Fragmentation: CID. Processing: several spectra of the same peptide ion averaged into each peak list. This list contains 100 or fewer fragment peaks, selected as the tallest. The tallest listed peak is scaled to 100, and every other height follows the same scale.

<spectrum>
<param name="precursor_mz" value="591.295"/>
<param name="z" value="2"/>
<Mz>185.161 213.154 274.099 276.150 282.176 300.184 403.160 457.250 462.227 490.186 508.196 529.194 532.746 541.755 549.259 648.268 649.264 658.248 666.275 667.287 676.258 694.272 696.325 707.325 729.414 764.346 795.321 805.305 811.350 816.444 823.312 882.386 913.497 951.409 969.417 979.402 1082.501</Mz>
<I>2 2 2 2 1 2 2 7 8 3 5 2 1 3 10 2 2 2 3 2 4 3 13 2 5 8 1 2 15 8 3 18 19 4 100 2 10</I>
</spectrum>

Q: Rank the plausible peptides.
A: VISADFSWEK (confidence 0.99)

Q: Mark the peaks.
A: 185.161 (a2), 213.154 (b2), 274.099 (SAD internal), 276.150 (y2), 282.176 (b3-H2O), 300.184 (b3), 403.160 (SWE internal), 462.227 (y3), 532.746 (y9-H2O(2+)), 541.755 (y9(2+)), 549.259 (y4), 696.325 (y5), 811.350 (y6), 882.386 (y7), 951.409 (y8-H2O), 969.417 (y8), 1082.501 (y9)

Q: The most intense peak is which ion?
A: The signal at m/z 969.417 corresponds to y8, namely the last 8 residues (SADFSWEK), charge 1+.